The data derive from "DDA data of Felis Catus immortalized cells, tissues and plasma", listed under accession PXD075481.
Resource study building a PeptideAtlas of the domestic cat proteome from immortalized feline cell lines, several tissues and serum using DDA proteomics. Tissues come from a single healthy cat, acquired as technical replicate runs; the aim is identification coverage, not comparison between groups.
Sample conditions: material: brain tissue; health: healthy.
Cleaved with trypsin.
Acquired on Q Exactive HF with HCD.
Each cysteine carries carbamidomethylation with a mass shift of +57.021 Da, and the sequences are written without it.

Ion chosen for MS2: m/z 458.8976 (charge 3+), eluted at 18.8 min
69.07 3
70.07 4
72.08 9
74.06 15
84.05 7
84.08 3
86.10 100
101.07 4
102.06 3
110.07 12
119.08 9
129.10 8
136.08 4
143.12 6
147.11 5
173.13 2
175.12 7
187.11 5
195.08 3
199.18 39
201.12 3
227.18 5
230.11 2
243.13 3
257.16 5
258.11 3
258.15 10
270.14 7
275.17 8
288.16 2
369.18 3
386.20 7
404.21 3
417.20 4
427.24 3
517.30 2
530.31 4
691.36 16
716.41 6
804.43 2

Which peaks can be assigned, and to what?
ion	m/z
y1	175.12
y4	530.31
y6	716.41
y7^2	427.24
b2	230.11
a1	74.06
int(SV)	187.11
immonium V	72.08
immonium E-H2O	84.05
immonium L/I	86.10
immonium Q	101.07
immonium E	102.06
immonium H	110.07
immonium Y	136.08

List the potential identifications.
TQYEHSVQINR - near certain

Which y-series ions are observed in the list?
y1, y4, y6 and y7.

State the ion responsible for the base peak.
What appears at m/z 86.10 is immonium L/I, namely the immonium ion of leucine or isoleucine.